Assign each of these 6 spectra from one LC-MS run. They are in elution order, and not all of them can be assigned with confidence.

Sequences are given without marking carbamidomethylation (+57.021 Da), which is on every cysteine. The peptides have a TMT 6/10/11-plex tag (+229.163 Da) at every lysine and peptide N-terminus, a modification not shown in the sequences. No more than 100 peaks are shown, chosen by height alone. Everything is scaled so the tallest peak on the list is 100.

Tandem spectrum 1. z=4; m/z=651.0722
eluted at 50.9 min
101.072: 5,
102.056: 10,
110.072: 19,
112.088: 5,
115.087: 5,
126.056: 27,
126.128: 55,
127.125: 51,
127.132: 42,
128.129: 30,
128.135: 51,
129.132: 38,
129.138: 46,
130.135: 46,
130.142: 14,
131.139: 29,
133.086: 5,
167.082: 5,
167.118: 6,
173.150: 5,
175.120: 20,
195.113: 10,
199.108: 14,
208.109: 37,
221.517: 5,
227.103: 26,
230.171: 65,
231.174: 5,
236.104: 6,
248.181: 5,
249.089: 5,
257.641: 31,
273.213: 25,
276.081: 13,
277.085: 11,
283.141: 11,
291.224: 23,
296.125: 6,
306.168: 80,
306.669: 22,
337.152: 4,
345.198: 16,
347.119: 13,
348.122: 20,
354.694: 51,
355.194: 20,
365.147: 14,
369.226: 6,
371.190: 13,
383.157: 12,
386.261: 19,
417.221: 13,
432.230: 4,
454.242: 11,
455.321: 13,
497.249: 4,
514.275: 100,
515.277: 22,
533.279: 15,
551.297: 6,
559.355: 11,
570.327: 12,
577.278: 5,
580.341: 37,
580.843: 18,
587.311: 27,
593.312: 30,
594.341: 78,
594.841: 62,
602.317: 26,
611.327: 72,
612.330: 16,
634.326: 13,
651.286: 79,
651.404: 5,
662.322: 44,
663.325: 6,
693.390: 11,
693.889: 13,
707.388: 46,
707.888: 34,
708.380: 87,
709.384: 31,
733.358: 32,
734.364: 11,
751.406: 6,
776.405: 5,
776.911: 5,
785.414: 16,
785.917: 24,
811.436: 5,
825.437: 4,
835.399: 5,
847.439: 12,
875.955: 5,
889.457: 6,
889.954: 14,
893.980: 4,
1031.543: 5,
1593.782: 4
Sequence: DSTEAPKPESS[+79.9663]PEPPPGQGR
Probability correct: 0.70
Lower-ranked matches: DSTEAPKPES[+79.9663]SPEPPPGQGR, probability 0.25
Too few site-determining ions to place the modification firmly.
Marked peaks for the leading candidate: [(101.072, "immonium Q"), (102.056, "immonium E"), (112.088, "immonium R-NH3"), (126.128, "tag reporter"), (127.125, "tag reporter"), (127.132, "tag reporter"), (128.129, "tag reporter"), (128.135, "tag reporter"), (129.132, "tag reporter"), (129.138, "tag reporter"), (130.135, "tag reporter"), (130.142, "tag reporter"), (131.139, "tag reporter"), (167.118, "PP-CO internal"), (175.120, "y1"), (195.113, "PP internal"), (199.108, "PE-CO internal"), (227.103, "PE internal"), (230.171, "cleaved tag"), (231.174, "cleaved tag M+1"), (257.641, "y5++"), (283.141, "PGQ internal"), (306.168, "y6++"), (306.669, "y6++ M+1"), (345.198, "b1"), (354.694, "y7++"), (355.194, "y7++ M+1"), (417.221, "y4"), (432.230, "b2"), (455.321, "PK internal"), (497.249, "y5-NH3"), (514.275, "y5"), (515.277, "y5 M+1"), (533.279, "b3"), (594.341, "b7++"), (594.841, "b7++ M+1"), (611.327, "y6"), (612.330, "y6 M+1"), (634.326, "a4"), (662.322, "b4"), (663.325, "b4 M+1"), (707.388, "b9++"), (707.888, "b9++ M+1"), (708.380, "y7"), (709.384, "y7 M+1"), (733.358, "b5"), (734.364, "b5 M+1"), (785.414, "b11-H3PO4++"), (785.917, "b11-H3PO4++ M+1")]

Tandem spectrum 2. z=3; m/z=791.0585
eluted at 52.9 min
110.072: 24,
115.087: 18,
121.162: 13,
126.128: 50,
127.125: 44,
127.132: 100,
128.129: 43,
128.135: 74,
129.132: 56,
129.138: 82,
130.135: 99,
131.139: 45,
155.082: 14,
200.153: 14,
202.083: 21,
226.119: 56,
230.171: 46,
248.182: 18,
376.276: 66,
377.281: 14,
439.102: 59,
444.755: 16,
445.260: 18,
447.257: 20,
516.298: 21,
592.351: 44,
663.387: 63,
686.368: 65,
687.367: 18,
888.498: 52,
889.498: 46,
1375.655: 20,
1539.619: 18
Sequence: TNATS[+79.9663]PGVNSSASPQATDK
Probability correct: 0.60
Lower-ranked matches: TNAT[+79.9663]SPGVNSSASPQATDK, probability 0.15; TNATSPGVNSSAS[+79.9663]PQATDK, probability 0.05; other, probability 0.20
Too few site-determining ions to place the modification firmly.
From protein: SLIT-ROBO Rho GTPase-activating protein 2 (Srgap2, Q91Z67) | Location: 1049-1067
Marked peaks for the leading candidate: [(126.128, "tag reporter"), (127.125, "tag reporter"), (127.132, "tag reporter"), (128.129, "tag reporter"), (128.135, "tag reporter"), (129.132, "tag reporter"), (129.138, "tag reporter"), (130.135, "tag reporter"), (131.139, "tag reporter"), (155.082, "PG internal"), (202.083, "NS internal"), (226.119, "PQ internal"), (230.171, "cleaved tag"), (376.276, "y1"), (377.281, "y1 M+1"), (444.755, "y6++"), (445.260, "b2"), (516.298, "b3"), (592.351, "y3"), (663.387, "y4"), (686.368, "b5-H3PO4"), (687.367, "b5-H3PO4 M+1"), (888.498, "y6"), (889.498, "y6 M+1")]

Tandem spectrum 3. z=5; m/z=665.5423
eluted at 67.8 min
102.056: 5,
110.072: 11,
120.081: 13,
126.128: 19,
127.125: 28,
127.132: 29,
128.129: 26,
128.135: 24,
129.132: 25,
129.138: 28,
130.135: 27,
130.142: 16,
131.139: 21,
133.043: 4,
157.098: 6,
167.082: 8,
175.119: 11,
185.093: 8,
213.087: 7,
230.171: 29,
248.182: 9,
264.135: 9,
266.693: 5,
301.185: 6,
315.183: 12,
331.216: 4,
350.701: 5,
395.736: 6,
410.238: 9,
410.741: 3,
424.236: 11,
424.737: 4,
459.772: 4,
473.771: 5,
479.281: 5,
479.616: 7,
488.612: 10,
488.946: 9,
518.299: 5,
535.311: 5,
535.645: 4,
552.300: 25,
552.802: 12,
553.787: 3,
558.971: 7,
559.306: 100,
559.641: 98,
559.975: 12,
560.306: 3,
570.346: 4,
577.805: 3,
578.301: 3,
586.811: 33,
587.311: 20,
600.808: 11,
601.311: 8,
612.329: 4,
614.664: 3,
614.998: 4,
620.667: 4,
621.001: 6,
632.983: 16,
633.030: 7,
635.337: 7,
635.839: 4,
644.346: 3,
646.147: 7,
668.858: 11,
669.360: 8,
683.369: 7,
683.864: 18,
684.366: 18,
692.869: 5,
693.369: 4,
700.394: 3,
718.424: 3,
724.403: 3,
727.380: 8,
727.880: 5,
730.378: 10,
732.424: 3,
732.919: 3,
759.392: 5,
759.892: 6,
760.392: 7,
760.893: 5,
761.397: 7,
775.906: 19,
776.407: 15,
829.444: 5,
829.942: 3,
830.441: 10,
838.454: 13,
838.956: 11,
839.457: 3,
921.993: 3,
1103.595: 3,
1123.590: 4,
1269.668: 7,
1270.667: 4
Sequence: RNEAFVCKPDPSPPS[+79.9663]PSEEEKR
Probability correct: 0.99
From protein: Protein scribble homolog (Scrib, Q80U72) | Location: 492-513 | Residues whose order the peaks leave open: R1-E3, P9-D10, P11-S12, P13-S15, P16-E18
Marked peaks: [(102.056, "immonium E"), (120.081, "immonium F"), (126.128, "tag reporter"), (127.125, "tag reporter"), (127.132, "tag reporter"), (128.129, "tag reporter"), (128.135, "tag reporter"), (129.132, "tag reporter"), (129.138, "tag reporter"), (130.135, "tag reporter"), (130.142, "tag reporter"), (131.139, "tag reporter"), (133.043, "immonium C(cam)"), (157.098, "PS-CO internal"), (167.082, "PS-H2O internal"), (175.119, "y1"), (185.093, "PS internal"), (213.087, "PD internal"), (230.171, "cleaved tag"), (266.693, "y2++"), (315.183, "b3++"), (331.216, "y3++"), (350.701, "b4++"), (395.736, "y4++"), (424.236, "b5++"), (424.737, "b5++ M+1"), (473.771, "b6++"), (488.612, "b8+++"), (488.946, "b8+++ M+1"), (518.299, "CK internal"), (552.300, "y7++"), (552.802, "y7++ M+1"), (553.787, "b7++"), (559.306, "b10+++"), (559.641, "b10+++ M+1"), (559.975, "b10+++ M+2"), (560.306, "b10+++ M+3"), (570.346, "KPD internal"), (586.811, "y8-H3PO4++"), (587.311, "y8-H3PO4++ M+1"), (612.329, "b3-NH3"), (620.667, "b12+++"), (621.001, "b12+++ M+1"), (635.337, "y9-H3PO4++"), (635.839, "y9-H3PO4++ M+1"), (683.369, "b4-NH3"), (683.864, "y10-H3PO4++"), (684.366, "y10-H3PO4++ M+1"), (700.394, "b4"), (727.380, "y11-H3PO4++"), (727.880, "y11-H3PO4++ M+1"), (730.378, "CKPD internal"), (732.424, "b8++"), (775.906, "y12-H3PO4++"), (776.407, "y12-H3PO4++ M+1"), (829.444, "b5-H2O"), (830.441, "b5-NH3"), (838.454, "b10++"), (838.956, "b10++ M+1"), (839.457, "b10++ M+2"), (921.993, "b12-NH3++"), (1103.595, "y7"), (1269.668, "y9-H3PO4"), (1270.667, "y9-H3PO4 M+1")]

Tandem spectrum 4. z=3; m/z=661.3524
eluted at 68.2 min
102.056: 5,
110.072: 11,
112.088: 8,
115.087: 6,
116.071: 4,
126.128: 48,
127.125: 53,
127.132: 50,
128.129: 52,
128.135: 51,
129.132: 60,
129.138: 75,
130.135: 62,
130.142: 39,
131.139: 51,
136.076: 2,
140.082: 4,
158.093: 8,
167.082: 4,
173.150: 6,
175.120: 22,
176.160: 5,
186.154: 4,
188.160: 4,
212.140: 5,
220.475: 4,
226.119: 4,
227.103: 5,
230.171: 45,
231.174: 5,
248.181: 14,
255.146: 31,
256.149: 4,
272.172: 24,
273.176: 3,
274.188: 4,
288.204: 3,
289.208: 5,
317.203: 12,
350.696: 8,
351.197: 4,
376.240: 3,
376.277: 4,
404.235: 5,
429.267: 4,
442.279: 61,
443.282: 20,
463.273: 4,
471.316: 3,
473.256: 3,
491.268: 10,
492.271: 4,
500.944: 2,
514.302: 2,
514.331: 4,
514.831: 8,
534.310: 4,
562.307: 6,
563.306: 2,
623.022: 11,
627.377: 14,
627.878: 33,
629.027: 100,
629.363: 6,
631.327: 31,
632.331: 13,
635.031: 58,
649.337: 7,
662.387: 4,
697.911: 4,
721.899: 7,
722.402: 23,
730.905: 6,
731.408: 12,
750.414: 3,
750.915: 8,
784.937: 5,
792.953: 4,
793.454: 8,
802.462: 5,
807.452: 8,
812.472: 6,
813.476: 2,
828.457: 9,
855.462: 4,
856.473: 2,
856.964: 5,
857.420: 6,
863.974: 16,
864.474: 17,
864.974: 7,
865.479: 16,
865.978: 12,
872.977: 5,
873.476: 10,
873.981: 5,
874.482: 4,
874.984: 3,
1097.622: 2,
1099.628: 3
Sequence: SSSAS[+79.9663]PELKDGLPR
Probability correct: 0.99
From protein: Serine/arginine repetitive matrix protein 2 (Srrm2, Q8BTI8) | Location: 1376-1389 | Residues whose order the peaks leave open: P6-E7, L8-D10, G11-L12
Marked peaks: [(102.056, "immonium E"), (112.088, "immonium R-NH3"), (126.128, "tag reporter"), (127.125, "tag reporter"), (127.132, "tag reporter"), (128.129, "tag reporter"), (128.135, "tag reporter"), (129.132, "tag reporter"), (129.138, "tag reporter"), (130.135, "tag reporter"), (130.142, "tag reporter"), (131.139, "tag reporter"), (158.093, "y1-NH3"), (175.120, "y1"), (230.171, "cleaved tag"), (231.174, "cleaved tag M+1"), (255.146, "y2-NH3"), (256.149, "y2-NH3 M+1"), (272.172, "y2"), (273.176, "y2 M+1"), (289.208, "a1"), (317.203, "b1"), (376.240, "a2"), (404.235, "b2"), (442.279, "y4"), (443.282, "y4 M+1"), (463.273, "a3"), (473.256, "b3-H2O"), (491.268, "b3"), (492.271, "b3 M+1"), (514.331, "y7++"), (534.310, "a4"), (562.307, "b4"), (563.306, "b4 M+1"), (627.377, "y9++"), (631.327, "b5-H3PO4"), (632.331, "b5-H3PO4 M+1"), (721.899, "b10-H3PO4++"), (750.414, "b11-H3PO4++"), (812.472, "PELKD internal"), (813.476, "PELKD internal M+1"), (857.420, "b7-H3PO4")]

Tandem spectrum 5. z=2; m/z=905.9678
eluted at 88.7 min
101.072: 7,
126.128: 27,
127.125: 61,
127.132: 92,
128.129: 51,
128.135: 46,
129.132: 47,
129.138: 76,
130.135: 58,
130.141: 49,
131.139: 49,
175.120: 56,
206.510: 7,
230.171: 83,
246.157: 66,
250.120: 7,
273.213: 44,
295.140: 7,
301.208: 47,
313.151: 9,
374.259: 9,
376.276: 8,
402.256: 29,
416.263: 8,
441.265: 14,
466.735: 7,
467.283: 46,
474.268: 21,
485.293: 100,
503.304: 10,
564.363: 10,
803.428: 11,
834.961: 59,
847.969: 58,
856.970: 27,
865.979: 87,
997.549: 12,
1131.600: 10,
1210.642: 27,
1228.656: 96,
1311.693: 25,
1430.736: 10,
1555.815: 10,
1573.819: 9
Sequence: ATT[+79.9663]PSQLSIEVEAR
Probability correct: 0.95
From protein: NHS-like protein 2 (Nhsl2, B1AXH1) | Location: 683-696 | Residues whose order the peaks leave open: S5-L7, S8-E10, V11-E12
Marked peaks: [(101.072, "immonium Q"), (126.128, "tag reporter"), (127.125, "tag reporter"), (127.132, "tag reporter"), (128.129, "tag reporter"), (128.135, "tag reporter"), (129.132, "tag reporter"), (129.138, "tag reporter"), (130.135, "tag reporter"), (130.141, "tag reporter"), (131.139, "tag reporter"), (175.120, "y1"), (230.171, "cleaved tag"), (246.157, "y2"), (273.213, "a1"), (295.140, "PSQ-H2O internal"), (301.208, "b1"), (313.151, "PSQ internal"), (374.259, "a2"), (402.256, "b2"), (474.268, "y4"), (485.293, "b3-H3PO4"), (803.428, "y7"), (856.970, "precursor-H3PO4++"), (997.549, "b8-H3PO4"), (1131.600, "y10"), (1210.642, "y11-H2O"), (1228.656, "y11"), (1311.693, "y12-H3PO4")]

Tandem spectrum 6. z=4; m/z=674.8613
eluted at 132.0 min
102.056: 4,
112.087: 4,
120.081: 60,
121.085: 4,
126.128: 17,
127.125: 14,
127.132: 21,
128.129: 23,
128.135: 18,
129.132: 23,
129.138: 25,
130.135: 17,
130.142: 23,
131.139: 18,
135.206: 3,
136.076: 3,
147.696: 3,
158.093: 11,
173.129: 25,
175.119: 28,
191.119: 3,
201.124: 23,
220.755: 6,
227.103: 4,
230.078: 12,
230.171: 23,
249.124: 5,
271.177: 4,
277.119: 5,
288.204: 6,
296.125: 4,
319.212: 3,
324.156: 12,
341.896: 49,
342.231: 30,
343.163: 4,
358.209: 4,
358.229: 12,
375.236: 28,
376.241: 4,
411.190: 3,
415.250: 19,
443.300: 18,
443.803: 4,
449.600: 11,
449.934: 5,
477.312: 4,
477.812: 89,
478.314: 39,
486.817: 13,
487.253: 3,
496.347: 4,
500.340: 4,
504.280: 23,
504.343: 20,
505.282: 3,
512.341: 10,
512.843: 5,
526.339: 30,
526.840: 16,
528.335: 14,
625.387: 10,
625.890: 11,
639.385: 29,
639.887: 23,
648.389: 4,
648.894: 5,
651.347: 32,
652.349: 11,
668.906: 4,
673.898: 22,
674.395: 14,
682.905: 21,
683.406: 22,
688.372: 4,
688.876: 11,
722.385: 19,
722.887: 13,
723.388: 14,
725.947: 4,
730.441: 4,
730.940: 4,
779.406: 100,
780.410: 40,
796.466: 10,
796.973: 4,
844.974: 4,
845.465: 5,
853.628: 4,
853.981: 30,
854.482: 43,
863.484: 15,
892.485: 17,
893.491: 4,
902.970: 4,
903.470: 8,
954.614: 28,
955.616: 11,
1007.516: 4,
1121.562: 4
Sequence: QGLKS[+79.9663]PPESLNDLGAFESLR
Probability correct: 0.99
From protein: Syndetin (Vps50, Q8CI71) | Location: 11-30 | Residues whose order the peaks leave open: S5-E8, S9-L10
Marked peaks: [(102.056, "immonium E"), (112.087, "immonium R-NH3"), (120.081, "immonium F"), (121.085, "immonium F M+1"), (126.128, "tag reporter"), (127.125, "tag reporter"), (127.132, "tag reporter"), (128.129, "tag reporter"), (128.135, "tag reporter"), (129.132, "tag reporter"), (129.138, "tag reporter"), (130.135, "tag reporter"), (130.142, "tag reporter"), (131.139, "tag reporter"), (158.093, "y1-NH3"), (173.129, "SL-CO internal"), (175.119, "y1"), (201.124, "SL internal"), (227.103, "PE internal"), (230.078, "ND internal"), (230.171, "cleaved tag"), (249.124, "FE-CO internal"), (271.177, "y2-NH3"), (277.119, "FE internal"), (288.204, "y2"), (324.156, "PPE internal"), (343.163, "LND internal"), (358.209, "y3-NH3"), (358.229, "b1"), (375.236, "y3"), (376.241, "y3 M+1"), (411.190, "PPES internal"), (415.250, "b2"), (443.300, "b4++"), (443.803, "b4++ M+1"), (477.812, "b5-H3PO4++"), (478.314, "b5-H3PO4++ M+1"), (487.253, "y4-NH3"), (500.340, "a3"), (504.280, "y4"), (505.282, "y4 M+1"), (526.339, "b6-H3PO4++"), (526.840, "b6-H3PO4++ M+1"), (528.335, "b3"), (639.385, "b8-H3PO4++"), (639.887, "b8-H3PO4++ M+1"), (651.347, "y5"), (652.349, "y5 M+1"), (682.905, "b9-H3PO4++"), (683.406, "b9-H3PO4++ M+1"), (688.372, "b8++"), (722.385, "y6"), (723.388, "y6 M+1"), (779.406, "y7"), (780.410, "y7 M+1"), (796.466, "b11-H3PO4++"), (796.973, "b11-H3PO4++ M+1"), (853.981, "b12-H3PO4++"), (854.482, "b12-H3PO4++ M+1"), (892.485, "y8"), (893.491, "y8 M+1"), (902.970, "b12++"), (903.470, "b12++ M+1"), (954.614, "b5-H3PO4"), (955.616, "b5-H3PO4 M+1"), (1007.516, "y9"), (1121.562, "y10")]

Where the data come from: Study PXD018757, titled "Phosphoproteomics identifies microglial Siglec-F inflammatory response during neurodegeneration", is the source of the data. The sample material stems from Mus musculus. Phosphoproteomics of mouse models of neurodegeneration (CK-p25, 5XFAD, Tau P301S) in hippocampus and cortex, compared with wild-type or control mice. TMT-multiplexed peptides were enriched for phosphotyrosine, MAPK/CDK substrate motifs or global phosphopeptides. Conditions of this sample: method: TMT labelled, phosphopeptide enrichment, LC-MS/MS. Protease: trypsin. Fragmented using HCD.